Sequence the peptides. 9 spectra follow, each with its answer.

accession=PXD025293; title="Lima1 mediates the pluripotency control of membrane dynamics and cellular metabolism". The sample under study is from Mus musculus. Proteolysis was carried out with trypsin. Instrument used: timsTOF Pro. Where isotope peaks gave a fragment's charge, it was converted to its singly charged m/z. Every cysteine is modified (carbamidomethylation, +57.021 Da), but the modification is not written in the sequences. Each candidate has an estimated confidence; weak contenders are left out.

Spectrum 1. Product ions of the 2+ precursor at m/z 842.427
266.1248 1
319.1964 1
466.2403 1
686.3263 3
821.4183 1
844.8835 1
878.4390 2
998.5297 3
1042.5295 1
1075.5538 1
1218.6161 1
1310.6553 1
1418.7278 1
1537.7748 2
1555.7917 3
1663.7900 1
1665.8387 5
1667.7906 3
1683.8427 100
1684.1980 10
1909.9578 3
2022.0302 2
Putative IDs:
- AGHSLGYGFVNYVTAK: 90%
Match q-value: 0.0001; Taxon: Mus musculus
Ion assignments:
266.12,b3
319.20,y3
466.24,b5
686.33,b7
998.53,y9
1218.62,y11
1418.73,y13
1537.77,y14-H2O
1555.79,y14
1683.84,parent

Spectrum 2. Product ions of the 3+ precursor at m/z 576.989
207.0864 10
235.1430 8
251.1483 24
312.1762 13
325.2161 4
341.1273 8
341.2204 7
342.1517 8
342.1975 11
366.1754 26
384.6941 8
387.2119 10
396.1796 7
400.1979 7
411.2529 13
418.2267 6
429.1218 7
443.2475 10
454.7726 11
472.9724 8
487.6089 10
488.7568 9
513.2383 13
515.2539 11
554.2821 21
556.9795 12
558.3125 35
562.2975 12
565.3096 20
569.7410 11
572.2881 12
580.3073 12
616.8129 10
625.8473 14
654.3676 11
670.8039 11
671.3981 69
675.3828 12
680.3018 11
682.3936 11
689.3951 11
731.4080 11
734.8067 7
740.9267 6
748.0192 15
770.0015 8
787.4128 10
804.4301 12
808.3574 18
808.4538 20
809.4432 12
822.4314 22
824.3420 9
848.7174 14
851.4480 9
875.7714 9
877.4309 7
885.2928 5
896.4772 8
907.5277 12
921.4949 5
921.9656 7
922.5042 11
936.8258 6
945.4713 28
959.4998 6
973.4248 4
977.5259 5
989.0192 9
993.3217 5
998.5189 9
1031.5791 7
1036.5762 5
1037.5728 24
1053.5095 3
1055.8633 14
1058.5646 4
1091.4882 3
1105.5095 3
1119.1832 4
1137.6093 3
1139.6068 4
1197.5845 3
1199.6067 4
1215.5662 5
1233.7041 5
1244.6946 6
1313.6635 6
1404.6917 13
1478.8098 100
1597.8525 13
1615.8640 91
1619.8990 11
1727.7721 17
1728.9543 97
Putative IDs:
- LHDILTEVHLFVHR: 99%
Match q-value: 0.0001; Taxon: Mus musculus
Ion assignments:
251.15,b2
312.18,y2
366.18,b3
411.25,y3
443.25,internal DILT
558.31,y4
625.85,y10++
654.37,y5-NH3
671.40,y5
675.38,b6-H2O
682.39,y11++
804.43,b7-H2O
808.45,y6
822.43,b7
907.53,y7
921.49,b8
1036.58,y8
1058.56,b9
1137.61,y9
1478.81,y12
1597.85,y13-H2O
1615.86,y13
1728.95,parent

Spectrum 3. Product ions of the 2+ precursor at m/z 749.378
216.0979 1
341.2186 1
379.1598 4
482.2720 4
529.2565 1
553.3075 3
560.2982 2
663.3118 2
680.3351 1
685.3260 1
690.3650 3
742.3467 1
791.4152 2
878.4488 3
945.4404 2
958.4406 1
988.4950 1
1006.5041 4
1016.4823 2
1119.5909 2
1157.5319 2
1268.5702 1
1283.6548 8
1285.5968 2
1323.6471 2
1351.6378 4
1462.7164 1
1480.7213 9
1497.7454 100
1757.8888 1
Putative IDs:
- SQYLQSTHAPTHK: 99%
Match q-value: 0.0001; Taxon: Mus musculus
Ion assignments:
216.10,b2
379.16,b3
482.27,y4
553.31,y5
560.30,y10++
690.37,y6
791.42,y7
878.45,y8
945.44,b8
988.50,y9-H2O
1006.50,y9
1016.48,b9
1119.59,y10
1323.65,a12
1351.64,b12
1497.75,parent

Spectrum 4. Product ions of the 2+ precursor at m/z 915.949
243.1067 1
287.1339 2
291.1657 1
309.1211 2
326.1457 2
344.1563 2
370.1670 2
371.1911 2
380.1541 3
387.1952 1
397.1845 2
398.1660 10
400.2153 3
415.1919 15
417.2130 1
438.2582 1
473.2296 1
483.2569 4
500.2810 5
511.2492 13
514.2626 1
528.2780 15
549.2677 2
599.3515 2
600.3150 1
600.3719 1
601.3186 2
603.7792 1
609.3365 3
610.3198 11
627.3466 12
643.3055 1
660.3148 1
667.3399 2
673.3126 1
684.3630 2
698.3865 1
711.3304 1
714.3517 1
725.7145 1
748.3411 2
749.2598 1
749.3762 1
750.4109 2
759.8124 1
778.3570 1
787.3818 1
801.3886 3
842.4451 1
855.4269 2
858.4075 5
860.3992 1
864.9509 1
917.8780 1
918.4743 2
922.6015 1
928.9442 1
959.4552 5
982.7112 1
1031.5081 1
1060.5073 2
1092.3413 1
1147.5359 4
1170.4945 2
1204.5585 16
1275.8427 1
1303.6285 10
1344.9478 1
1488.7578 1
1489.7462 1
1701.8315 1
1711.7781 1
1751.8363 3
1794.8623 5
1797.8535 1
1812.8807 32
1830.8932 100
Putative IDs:
- QNTAIVGSTTGSNYYVR: 99%
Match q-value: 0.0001; Taxon: Mus musculus
Ion assignments:
243.11,b2
287.13,internal NTA
326.15,b3-H2O
344.16,b3
387.20,a4
397.18,b4-H2O
398.17,b4-NH3
415.19,b4
500.28,a5
511.25,b5-NH3
528.28,b5
599.35,a6
600.32,y4
609.34,b6-H2O
610.32,b6-NH3
627.35,b6
643.31,y12-H2O++
667.34,b7-NH3
684.36,b7
714.35,y5
801.39,y6
855.43,b9-NH3
858.41,y7
959.46,y8
1060.51,y9
1147.54,y10
1204.56,y11
1303.63,y12
1830.89,parent

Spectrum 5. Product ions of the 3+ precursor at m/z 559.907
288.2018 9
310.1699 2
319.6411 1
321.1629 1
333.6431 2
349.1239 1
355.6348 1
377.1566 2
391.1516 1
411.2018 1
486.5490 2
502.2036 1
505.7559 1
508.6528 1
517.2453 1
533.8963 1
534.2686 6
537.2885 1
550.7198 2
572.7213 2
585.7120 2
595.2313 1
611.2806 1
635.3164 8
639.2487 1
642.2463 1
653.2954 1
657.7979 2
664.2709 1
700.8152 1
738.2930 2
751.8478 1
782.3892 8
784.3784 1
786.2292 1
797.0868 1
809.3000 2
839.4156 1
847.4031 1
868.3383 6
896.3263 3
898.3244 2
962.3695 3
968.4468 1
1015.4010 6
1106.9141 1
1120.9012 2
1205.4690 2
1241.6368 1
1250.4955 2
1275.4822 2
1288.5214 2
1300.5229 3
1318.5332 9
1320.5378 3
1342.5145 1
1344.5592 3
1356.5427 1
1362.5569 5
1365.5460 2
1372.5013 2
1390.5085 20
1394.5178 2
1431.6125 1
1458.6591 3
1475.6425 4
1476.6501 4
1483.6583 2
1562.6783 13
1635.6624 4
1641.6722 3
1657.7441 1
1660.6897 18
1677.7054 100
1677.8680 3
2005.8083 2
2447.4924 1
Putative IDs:
- DSLLQDGEFTMDLR + a calcium ion in place of two protons (+37.947 Da) (site open): 90%
Taxon: Mus musculus
Ion assignments:
288.20,y2
517.25,y4-NH3
534.27,y4
635.32,y5
782.39,y6
868.34,a8
896.33,b8
968.45,y8
1275.48,b11
1344.56,y11-H2O
1362.56,y11
1372.50,b12-H2O
1390.51,b12
1475.64,y12
1476.65,y12 M+1
1562.68,y13
1677.71,parent

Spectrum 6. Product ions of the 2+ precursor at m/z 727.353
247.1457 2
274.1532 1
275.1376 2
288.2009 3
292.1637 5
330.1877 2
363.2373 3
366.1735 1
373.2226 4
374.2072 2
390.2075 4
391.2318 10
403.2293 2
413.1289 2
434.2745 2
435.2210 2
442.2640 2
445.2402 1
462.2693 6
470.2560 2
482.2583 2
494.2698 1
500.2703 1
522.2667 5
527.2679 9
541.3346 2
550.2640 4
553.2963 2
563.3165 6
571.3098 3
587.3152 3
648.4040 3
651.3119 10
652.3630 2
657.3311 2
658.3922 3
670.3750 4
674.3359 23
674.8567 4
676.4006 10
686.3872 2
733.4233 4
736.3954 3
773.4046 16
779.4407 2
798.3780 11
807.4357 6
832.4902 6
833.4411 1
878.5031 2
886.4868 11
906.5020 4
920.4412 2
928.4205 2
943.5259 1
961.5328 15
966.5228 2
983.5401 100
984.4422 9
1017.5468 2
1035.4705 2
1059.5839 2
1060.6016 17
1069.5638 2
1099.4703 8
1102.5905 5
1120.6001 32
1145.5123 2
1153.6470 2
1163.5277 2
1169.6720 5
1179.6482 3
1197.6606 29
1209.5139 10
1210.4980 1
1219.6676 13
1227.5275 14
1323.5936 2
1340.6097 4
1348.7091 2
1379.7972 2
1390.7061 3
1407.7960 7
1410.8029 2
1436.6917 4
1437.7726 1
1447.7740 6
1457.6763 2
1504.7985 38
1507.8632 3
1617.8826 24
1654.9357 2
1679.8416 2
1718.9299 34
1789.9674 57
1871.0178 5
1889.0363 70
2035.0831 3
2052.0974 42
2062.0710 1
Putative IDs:
- LLQDGEFTM(ox)DLR: 90%
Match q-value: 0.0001; Taxon: Mus musculus
Ion assignments:
288.20,y2
403.23,y3
442.26,a4
470.26,b4
550.26,y4
587.32,y5-CH4SO
651.31,y5
798.38,y6
920.44,y8-CH4SO
984.44,y8
1035.47,y9-CH4SO
1099.47,y9
1163.53,y10-CH4SO
1209.51,y10-H2O
1210.50,y10-NH3
1227.53,y10
1323.59,y11-NH3
1340.61,y11

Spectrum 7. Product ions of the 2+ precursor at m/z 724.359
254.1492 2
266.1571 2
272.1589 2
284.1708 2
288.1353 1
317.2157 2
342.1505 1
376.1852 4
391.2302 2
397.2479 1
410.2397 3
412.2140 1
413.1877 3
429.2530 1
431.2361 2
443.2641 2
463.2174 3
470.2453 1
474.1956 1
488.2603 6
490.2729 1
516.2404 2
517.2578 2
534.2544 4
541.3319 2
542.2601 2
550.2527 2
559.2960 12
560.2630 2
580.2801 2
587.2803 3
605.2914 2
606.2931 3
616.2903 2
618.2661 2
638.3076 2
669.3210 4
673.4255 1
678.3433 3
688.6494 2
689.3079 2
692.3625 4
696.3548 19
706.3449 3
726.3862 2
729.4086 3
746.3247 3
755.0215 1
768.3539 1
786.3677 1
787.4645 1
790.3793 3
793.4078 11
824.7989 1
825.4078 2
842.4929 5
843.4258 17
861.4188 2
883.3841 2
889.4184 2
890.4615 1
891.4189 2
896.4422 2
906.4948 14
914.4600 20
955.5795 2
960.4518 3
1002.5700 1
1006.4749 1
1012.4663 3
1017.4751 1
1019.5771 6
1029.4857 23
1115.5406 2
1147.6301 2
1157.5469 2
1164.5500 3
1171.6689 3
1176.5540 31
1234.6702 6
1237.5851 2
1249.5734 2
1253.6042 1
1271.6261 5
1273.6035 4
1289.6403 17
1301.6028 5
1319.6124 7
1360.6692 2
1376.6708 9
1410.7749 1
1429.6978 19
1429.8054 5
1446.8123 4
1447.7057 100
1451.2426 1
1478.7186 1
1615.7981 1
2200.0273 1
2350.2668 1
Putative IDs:
- ASLFDAFHAGFHK: 99%
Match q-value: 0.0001; Taxon: Mus musculus
Ion assignments:
254.15,b3-H2O
272.16,b3
284.17,y2
376.19,internal LFD
431.24,y3
463.22,internal SLFD
488.26,y4
516.24,b5-H2O
534.25,b5
559.30,y5
587.28,b6-H2O
605.29,b6
696.35,y6
843.43,y7
861.42,a8
889.42,b8
914.46,y8
960.45,b9
1012.47,y9-NH3
1017.48,b10
1029.49,y9
1164.55,b11
1176.55,y10
1271.63,y11-H2O
1273.60,a12
1289.64,y11
1301.60,b12
1376.67,y12
1447.71,parent

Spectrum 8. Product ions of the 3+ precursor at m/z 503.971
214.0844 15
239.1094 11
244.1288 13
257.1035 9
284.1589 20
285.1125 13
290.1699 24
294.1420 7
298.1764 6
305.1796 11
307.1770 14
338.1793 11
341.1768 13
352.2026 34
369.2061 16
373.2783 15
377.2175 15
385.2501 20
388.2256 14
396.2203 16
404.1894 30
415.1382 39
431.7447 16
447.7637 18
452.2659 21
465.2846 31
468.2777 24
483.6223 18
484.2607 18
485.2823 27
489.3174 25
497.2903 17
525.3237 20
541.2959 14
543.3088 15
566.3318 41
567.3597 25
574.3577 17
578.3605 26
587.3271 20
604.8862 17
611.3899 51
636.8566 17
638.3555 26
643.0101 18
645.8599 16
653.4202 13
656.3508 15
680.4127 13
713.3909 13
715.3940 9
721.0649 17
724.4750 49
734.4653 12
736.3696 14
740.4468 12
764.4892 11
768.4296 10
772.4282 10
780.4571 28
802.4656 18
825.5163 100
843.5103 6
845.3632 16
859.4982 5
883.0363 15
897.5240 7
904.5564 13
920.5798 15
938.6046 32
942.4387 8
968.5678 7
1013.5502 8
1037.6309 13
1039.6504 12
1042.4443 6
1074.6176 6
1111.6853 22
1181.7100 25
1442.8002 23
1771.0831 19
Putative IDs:
- ASGLAATITITHLLK: 99%
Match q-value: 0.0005; Taxon: Mus musculus
Ion assignments:
244.13,internal AAT
373.28,y3
465.28,internal ITHL
611.39,y5
724.48,y6
768.43,b9-H2O
825.52,y7
920.58,y8-H2O
938.60,y8
1039.65,y9
1181.71,y11

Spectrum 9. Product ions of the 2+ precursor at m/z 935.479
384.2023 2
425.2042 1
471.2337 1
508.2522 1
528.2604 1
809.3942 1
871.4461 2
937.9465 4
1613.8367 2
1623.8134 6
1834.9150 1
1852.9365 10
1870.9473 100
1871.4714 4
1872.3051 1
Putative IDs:
- VFHSGPFVYANILDYK: 90%
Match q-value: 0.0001; Taxon: Mus musculus
Ion assignments:
384.20,b3
425.20,y3
471.23,b4
528.26,b5
871.45,b8
1623.81,y14